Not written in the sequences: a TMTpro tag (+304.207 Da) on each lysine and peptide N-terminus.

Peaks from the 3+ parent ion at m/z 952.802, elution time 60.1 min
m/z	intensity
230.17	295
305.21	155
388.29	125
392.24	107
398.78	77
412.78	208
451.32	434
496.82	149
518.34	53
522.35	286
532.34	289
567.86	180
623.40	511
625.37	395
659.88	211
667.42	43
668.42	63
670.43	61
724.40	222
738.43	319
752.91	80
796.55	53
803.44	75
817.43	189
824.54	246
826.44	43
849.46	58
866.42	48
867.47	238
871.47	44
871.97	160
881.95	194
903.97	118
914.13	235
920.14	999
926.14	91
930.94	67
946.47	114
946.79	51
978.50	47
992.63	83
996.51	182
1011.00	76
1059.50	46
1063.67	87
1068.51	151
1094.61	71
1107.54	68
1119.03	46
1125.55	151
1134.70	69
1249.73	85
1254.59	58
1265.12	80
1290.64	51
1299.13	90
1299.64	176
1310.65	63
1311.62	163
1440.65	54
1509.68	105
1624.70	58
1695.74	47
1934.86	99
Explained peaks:
451.32 → y1+
522.35 → y2+
623.40 → y3+
738.43 → y4+
867.47 → y5+
996.51 → y6+
1125.55 → y7+
1254.59 → y8+
1311.62 → y9+
1440.65 → y10+
392.24 → b1+
824.54 → b2+
412.78 → b2++
992.63 → b4+
496.82 → b4++
1063.67 → b5+
532.34 → b5++
1134.70 → b6+
567.86 → b6++
1249.73 → b7+
625.37 → b7++
866.42 → b11++
930.94 → b12++
849.46 → y5-H2O+
978.50 → y6-H2O+
1107.54 → y7-H2O+
1509.68 → y11-H3PO4+
1624.70 → y12-H3PO4+
1695.74 → y13-H3PO4+
1934.86 → y16-H3PO4+
659.88 → b8-H3PO4++
724.40 → b9-H3PO4++
752.91 → b10-H3PO4++
817.43 → b11-H3PO4++
881.95 → b12-H3PO4++
946.47 → b13-H3PO4++
1011.00 → b14-H3PO4++
1068.51 → b15-H3PO4++
1119.03 → b16-H3PO4++
796.55 → a2+
920.14 → p-H3PO4+++
946.79 → p-H2O+++
305.21 → intact tag
ID: SKPAAADS[Phospho]EGEEEEDTAK (very strong)
Modifications: phosphorylation on S8
Elemental formula: C98[13C]21H194N23[15N]6O48P
Monoisotopic mass: 2855.3895 Da
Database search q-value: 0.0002
Stretches of unproven order: P3-A4

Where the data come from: Conditions of this sample: fraction: 5. Protease: trypsin. Frag. method: HCD.